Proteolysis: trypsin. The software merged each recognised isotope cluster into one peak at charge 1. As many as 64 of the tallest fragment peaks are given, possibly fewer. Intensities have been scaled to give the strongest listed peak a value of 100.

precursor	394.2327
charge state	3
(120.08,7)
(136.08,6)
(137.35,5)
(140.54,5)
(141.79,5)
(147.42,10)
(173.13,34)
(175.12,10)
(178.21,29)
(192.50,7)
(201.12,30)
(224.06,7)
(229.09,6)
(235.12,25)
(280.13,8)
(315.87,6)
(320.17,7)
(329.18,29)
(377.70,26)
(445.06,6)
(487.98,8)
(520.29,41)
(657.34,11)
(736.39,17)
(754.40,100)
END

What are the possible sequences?
* LSLLPHTFPR (0.99)

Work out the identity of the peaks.
mz,ion
120.08,imm(F)
173.13,a2
175.12,y1
201.12,b2
235.12,int(PH)
320.17,y5-H2O++
329.18,y5++
377.70,y6++
520.29,y4
657.34,y5
736.39,y6-H2O
754.40,y6

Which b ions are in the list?
b2.

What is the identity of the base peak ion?
m/z 754.40 is due to y6, that is, the last 6 residues (PHTFPR), charge 1+.

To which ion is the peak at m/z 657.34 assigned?
It is y5 at m/z 657.34: the last 5 residues (HTFPR), charge 1+.

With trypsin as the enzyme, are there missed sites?
No site was missed.